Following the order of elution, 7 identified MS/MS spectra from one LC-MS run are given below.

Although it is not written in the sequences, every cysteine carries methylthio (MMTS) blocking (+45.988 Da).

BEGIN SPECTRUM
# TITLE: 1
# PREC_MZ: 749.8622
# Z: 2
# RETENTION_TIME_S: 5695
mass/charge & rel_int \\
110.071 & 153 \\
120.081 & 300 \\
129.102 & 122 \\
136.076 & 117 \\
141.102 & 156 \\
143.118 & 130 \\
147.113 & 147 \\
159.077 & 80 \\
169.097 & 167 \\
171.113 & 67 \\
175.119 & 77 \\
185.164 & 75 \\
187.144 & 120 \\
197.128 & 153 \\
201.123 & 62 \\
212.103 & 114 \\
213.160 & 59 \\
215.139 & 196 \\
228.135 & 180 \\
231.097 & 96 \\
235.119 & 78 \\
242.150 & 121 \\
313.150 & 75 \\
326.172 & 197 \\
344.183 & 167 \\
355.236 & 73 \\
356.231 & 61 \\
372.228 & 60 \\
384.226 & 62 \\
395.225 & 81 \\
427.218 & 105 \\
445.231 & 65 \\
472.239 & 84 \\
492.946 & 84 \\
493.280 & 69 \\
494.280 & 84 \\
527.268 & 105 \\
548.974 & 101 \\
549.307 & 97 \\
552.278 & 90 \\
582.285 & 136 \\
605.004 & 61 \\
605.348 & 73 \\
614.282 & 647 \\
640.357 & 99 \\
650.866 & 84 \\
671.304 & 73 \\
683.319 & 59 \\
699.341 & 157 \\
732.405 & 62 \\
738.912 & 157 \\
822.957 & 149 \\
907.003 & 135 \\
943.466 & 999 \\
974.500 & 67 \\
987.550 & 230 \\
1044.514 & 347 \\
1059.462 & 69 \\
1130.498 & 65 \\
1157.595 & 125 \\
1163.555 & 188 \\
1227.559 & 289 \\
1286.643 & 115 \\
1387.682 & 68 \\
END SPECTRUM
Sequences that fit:
* SAIPAM[Oxidation]QLDCFIK, probability 99%
Intensity explained: 34%
Assignments: imm. F at 120.081; y1-H2O at 129.102; y1 at 147.113; b2 at 159.077; y10-CH4SO²⁺ at 582.285; y10²⁺ at 614.282; b9 at 943.466; y8 at 1059.462; y9 at 1130.498; y10-CH4SO at 1163.555; y10 at 1227.559

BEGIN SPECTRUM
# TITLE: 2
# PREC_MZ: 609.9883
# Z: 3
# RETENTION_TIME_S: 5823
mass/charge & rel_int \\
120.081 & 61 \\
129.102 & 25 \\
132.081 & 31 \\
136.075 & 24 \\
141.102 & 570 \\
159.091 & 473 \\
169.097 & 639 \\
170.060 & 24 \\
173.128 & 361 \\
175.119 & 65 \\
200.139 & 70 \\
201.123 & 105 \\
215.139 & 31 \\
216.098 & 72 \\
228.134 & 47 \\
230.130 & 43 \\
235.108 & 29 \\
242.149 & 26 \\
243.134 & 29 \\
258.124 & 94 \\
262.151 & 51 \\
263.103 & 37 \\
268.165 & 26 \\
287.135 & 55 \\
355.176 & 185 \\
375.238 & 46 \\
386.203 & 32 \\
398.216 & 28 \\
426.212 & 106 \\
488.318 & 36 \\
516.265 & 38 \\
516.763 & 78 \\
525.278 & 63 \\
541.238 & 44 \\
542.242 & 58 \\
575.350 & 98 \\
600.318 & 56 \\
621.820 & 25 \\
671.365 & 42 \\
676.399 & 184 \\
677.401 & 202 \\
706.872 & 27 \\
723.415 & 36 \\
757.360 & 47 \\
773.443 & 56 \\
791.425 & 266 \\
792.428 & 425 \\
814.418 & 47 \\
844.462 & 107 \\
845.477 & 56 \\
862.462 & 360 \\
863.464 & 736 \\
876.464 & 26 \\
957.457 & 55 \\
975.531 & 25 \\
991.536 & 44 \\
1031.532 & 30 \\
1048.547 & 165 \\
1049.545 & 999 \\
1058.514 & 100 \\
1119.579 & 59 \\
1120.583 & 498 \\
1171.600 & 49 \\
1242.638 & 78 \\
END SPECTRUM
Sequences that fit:
* TVNTAVALTLSCFGTKR, probability 90%
Intensity explained: 11%
Assignments: imm. F at 120.081; a2 at 173.128; y1 at 175.119; b2 at 201.123; y11²⁺ at 621.820; y13²⁺ at 706.872; y15²⁺ at 814.418; y8 at 957.457; y9 at 1058.514; y10 at 1171.600; y11 at 1242.638

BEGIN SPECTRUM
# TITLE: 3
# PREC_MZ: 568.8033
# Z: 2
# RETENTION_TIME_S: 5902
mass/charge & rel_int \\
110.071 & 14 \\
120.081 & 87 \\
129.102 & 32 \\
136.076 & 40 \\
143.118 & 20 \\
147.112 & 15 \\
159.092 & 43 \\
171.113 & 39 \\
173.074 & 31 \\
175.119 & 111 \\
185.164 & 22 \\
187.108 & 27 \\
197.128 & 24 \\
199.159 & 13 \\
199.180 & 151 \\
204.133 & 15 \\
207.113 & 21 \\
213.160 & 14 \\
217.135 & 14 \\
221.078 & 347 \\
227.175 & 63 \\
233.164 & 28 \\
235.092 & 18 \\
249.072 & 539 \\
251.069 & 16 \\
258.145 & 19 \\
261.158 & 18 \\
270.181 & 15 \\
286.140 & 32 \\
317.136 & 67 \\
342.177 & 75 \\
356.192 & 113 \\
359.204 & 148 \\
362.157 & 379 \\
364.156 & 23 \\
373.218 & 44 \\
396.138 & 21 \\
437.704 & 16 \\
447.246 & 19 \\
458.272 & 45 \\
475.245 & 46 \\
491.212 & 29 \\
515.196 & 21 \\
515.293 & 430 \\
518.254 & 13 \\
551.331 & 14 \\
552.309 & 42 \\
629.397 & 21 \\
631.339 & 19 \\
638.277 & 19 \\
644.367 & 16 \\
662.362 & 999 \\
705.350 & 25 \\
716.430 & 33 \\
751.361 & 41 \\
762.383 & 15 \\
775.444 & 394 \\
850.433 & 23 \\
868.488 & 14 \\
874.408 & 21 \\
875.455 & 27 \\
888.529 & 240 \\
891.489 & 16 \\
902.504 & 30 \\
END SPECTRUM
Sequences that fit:
* CVLIFGVPSR, probability 99%
Intensity explained: 79%
Assignments: imm. F at 120.081; y1 at 175.119; int(VL-CO) at 185.164; int(VP) at 197.128; int(LI-CO) at 199.180; int(VL) at 213.160; a2 at 221.078; int(LI) at 227.175; int(IF-CO) at 233.164; b2 at 249.072; int(IF) at 261.158; y3-NH3 at 342.177; y3 at 359.204; b3 at 362.157; a4 at 447.246; y4 at 458.272; b4 at 475.245; y5 at 515.293; y6 at 662.362; y7 at 775.444; b8 at 875.455; y8 at 888.529

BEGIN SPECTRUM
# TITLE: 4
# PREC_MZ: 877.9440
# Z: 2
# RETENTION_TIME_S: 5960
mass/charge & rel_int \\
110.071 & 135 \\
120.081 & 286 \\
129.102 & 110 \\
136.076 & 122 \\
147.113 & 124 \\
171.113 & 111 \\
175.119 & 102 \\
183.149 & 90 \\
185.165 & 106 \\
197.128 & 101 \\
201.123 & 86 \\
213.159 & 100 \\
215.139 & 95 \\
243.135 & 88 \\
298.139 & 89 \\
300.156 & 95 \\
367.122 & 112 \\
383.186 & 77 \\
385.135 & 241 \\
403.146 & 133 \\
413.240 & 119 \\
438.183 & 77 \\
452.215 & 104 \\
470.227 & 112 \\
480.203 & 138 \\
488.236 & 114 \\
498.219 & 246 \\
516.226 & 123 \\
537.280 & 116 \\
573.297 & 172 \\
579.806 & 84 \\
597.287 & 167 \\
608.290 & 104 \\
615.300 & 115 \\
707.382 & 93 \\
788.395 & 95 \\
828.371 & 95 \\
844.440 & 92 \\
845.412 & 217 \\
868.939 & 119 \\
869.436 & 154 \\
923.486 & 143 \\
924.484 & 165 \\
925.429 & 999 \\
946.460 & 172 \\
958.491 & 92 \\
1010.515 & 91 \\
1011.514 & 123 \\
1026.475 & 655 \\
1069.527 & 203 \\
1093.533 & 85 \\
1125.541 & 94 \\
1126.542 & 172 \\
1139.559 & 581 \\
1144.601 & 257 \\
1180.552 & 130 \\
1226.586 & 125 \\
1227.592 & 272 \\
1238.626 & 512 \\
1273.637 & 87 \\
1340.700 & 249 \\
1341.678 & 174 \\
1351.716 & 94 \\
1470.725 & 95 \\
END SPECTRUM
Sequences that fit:
* [Gln->pyro-Glu]-QVSLADSLNHAVGFASR, probability 99%
Intensity explained: 15%
Assignments: imm. H at 110.071; imm. F at 120.081; y1 at 175.119; b3 at 298.139; y5 at 537.280; y11²⁺ at 579.806; b6 at 597.287; y7 at 707.382; y8 at 844.440; p-H2O²⁺ at 868.939; p-NH3²⁺ at 869.436; y9 at 958.491; y12 at 1273.637

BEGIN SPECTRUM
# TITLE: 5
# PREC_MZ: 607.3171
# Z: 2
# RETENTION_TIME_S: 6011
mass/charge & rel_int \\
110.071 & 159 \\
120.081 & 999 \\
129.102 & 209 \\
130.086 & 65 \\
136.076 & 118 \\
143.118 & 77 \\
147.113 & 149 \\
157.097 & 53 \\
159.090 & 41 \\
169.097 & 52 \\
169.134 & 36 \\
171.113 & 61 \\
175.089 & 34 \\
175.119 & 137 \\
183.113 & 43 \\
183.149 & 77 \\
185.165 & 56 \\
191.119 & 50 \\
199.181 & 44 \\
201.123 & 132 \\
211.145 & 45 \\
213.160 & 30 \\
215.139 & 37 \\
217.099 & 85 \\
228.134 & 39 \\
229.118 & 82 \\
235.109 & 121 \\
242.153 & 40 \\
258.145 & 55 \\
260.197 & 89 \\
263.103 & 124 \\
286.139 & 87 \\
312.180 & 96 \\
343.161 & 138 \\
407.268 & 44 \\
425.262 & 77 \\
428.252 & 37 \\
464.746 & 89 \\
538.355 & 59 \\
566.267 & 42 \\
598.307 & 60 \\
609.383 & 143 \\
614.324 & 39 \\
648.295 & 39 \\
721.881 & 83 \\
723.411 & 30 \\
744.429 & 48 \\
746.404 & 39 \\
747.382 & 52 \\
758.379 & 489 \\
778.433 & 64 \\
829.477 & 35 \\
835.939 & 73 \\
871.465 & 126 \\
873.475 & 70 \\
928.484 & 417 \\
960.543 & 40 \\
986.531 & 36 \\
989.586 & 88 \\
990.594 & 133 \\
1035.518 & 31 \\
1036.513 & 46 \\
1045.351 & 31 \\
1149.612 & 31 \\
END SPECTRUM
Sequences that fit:
* DGLGLCALIHR, probability 99%
Intensity explained: 34%
Assignments: imm. H at 110.071; y1 at 175.119; int(GLG) at 228.134; a3 at 258.145; b3 at 286.139; y2 at 312.180; b4 at 343.161; y3 at 425.262; y8²⁺ at 464.746; p-H2O²⁺ at 598.307; y5 at 609.383; y6 at 758.379; y7 at 871.465; y8 at 928.484

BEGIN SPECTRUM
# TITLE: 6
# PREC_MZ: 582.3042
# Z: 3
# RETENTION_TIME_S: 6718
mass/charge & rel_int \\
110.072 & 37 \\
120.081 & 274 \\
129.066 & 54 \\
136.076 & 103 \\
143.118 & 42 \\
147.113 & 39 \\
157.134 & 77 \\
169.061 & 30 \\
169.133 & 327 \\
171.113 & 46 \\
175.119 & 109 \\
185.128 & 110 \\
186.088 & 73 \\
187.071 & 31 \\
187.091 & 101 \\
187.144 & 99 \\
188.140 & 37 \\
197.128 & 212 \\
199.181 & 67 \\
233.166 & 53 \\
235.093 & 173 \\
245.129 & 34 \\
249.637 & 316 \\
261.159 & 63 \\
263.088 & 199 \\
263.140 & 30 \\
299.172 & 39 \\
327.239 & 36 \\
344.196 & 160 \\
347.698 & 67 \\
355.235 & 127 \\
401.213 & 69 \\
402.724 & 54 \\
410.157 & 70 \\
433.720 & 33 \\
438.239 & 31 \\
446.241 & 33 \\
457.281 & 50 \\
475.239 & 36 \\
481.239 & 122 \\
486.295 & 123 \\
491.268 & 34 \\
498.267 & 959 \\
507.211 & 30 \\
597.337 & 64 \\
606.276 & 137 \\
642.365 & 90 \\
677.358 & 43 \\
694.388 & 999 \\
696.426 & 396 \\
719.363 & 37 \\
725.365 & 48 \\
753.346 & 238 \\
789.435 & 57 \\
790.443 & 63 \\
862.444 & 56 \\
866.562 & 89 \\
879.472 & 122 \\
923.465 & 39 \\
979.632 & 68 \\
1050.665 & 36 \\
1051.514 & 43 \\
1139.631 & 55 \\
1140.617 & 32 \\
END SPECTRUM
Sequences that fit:
* MMFPVFLGQPVPPER, probability 99%
Intensity explained: 73%
Assignments: imm. F at 120.081; int(LG-CO) at 143.118; int(PV-CO) at 169.133; int(LG) at 171.113; y1 at 175.119; int(GQ) at 186.088; int(PV) at 197.128; int(FL-CO) at 233.166; a2 at 235.093; int(FP) at 245.129; y4²⁺ at 249.637; int(FL) at 261.159; b2 at 263.088; y5²⁺ at 299.172; int(FPV) at 344.196; y6²⁺ at 347.698; y3 at 401.213; y7-H2O²⁺ at 402.724; b3 at 410.157; int(FLGQ) at 446.241; int(PVFL) at 457.281; int(MFPV) at 475.239; y4-NH3 at 481.239; int(FPVF) at 491.268; y4 at 498.267; b4 at 507.211; y5 at 597.337; b5 at 606.276; int(PVFLGQ) at 642.365; y6-NH3 at 677.358; y6 at 694.388; b6 at 753.346; y8-NH3 at 862.444; y8 at 879.472; b9 at 1051.514; y10 at 1139.631

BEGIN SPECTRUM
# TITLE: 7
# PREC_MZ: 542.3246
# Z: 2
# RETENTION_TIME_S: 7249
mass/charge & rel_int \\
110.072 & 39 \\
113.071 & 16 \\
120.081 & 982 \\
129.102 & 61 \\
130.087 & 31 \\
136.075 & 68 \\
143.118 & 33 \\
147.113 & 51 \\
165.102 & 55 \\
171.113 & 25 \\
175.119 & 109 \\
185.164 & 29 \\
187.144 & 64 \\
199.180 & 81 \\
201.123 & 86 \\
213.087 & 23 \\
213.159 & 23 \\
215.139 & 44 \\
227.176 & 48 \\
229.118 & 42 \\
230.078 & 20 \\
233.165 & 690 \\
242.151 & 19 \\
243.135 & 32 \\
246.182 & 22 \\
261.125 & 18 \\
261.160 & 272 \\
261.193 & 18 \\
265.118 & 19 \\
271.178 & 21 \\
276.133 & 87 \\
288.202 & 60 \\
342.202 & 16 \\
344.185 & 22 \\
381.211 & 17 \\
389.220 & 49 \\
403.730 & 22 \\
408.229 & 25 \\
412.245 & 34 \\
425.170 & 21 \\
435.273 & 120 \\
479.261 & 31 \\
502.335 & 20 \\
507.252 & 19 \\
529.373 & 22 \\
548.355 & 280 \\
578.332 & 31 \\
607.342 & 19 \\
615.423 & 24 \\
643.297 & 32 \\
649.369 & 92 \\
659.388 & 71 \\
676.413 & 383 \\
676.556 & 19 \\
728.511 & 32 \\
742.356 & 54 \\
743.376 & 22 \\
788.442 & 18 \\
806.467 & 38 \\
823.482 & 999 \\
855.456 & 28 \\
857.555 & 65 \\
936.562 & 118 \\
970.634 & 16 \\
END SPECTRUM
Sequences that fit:
* FLFQLFLR, probability 99%
Intensity explained: 75%
Assignments: imm. F at 120.081; y1 at 175.119; a2 at 233.165; int(QL) at 242.151; b2 at 261.160; y2-NH3 at 271.178; int(FQ) at 276.133; y2 at 288.202; int(LFQ) at 389.220; y6-NH3²⁺ at 403.730; b3 at 408.229; y6²⁺ at 412.245; y3 at 435.273; y4 at 548.355; b5 at 649.369; y5-NH3 at 659.388; y5 at 676.413; y6 at 823.482; y7 at 936.562

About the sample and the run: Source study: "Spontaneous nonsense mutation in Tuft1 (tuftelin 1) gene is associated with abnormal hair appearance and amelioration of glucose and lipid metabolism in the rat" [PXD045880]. Taxon: Rattus norvegicus. Liver powder solubilised in 1% SDS, reduced with TCEP, alkylated with MMTS, SP4 cleanup, Lys-C/trypsin digestion, C18 desalting; 50 cm C18 nanoLC, 120 min gradient, Orbitrap Exploris 480 DDA with FAIMS (-40/-60 V). Sample conditions: strain: BXH6 recombinant inbred; material: liver; genotype: Tuft1 nonsense mutant. The enzyme used for digestion was trypsin. Fragmentation: HCD; instrument: Orbitrap Exploris 480.